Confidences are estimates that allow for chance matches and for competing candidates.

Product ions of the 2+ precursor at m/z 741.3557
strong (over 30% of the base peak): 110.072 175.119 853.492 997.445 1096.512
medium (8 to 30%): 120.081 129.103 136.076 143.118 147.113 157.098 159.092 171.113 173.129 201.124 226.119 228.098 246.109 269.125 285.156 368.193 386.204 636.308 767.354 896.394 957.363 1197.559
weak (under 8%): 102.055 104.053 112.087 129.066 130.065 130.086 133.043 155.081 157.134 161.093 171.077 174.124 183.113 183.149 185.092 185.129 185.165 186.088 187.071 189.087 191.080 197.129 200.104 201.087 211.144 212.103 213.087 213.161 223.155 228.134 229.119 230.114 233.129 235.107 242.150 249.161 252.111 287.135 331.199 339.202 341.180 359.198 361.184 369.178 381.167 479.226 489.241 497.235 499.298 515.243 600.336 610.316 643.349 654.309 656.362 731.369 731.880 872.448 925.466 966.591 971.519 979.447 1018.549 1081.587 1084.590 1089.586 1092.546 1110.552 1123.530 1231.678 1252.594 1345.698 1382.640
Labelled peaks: 175.12 is y1, 361.18 is y3, 489.24 is y4, 636.31 is y5, 767.35 is y6, 896.39 is y7, 997.45 is y8, 1096.51 is y9, 1197.56 is y10, 1382.64 is y12, 157.10 is b2, 285.16 is b3, 386.20 is b4, 654.31 is y11-18^2, 368.19 is b4-18, 369.18 is b4-17, 129.10 is a2, 269.13 is int GQT-18, 287.14 is int GQT, 102.06 is imm. E, 104.05 is imm. M, 112.09 is imm. R-17, 120.08 is imm. F
Possible sequences: {"VGQTVTEMFQADR": "confident"}
Monoisotopic mass: 1480.6980 Da
Precursor error: -0.8 ppm
Explained intensity: 39%
Cleavages seen: 11 of 12
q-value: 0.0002
Source protein: Bacterioferritin (bfr, A0ABY3Z9L6)
Organism: Streptomyces rimosus
Order taken from the database: A11-D12

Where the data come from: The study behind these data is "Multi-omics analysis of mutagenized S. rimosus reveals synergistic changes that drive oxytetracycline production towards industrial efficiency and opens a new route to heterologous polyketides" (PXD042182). Sampled organism(s): Streptomyces rimosus subsp. rimosus. For digestion, trypsin was used. Instrument of acquisition: Q Exactive HF. Note that fragments of known charge are reported as if singly charged.